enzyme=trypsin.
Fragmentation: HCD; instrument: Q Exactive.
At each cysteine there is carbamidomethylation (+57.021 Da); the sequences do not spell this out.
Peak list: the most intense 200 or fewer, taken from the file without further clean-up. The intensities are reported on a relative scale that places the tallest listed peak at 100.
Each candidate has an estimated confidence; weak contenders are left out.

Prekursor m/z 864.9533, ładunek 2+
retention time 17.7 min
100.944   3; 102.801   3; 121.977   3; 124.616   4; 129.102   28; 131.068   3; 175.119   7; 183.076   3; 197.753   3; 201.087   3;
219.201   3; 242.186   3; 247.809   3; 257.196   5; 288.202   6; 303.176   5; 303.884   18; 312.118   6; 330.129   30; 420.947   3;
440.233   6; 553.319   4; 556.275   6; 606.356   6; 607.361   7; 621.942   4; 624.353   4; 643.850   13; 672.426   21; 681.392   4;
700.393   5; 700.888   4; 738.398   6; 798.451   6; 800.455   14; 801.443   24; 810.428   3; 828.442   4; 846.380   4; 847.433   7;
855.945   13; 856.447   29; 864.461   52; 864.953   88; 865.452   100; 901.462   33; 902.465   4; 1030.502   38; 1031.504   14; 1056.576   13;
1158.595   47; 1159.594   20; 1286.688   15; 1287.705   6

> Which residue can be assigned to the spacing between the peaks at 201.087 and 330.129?
Peak-to-peak difference 129.042; matches glutamate (E), residue mass 129.043.

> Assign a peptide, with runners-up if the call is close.
EAELKKEYNALHQR [confident]

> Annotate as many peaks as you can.
175.12 is y1 | 303.18 is y2 | 440.23 is y3 | 553.32 is y4 | 624.35 is y5 | 738.40 is y6 | 901.46 is y7 | 1030.50 is y8 | 1158.60 is y9 | 1286.69 is y10 | 643.85 is y10^2+ | 700.39 is y11^2+ | 201.09 is b2 | 330.13 is b3 | 828.44 is b7 | 183.08 is b2-H2O | 312.12 is b3-H2O | 681.39 is b6-H2O | 810.43 is b7-H2O | 855.95 is p-H2O^2+ | 856.45 is p-NH3^2+ | 864.95 is p^2+ | 242.19 is internal LK | 257.20 is internal KK | 700.89 is y11^2+ isotope | 865.45 is p^2+ isotope | 902.47 is y7 isotope | 1031.50 is y8 isotope | 1159.59 is y9 isotope

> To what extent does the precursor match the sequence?
The calculated m/z equals 864.9550; accordingly, the error equals -2.0 ppm.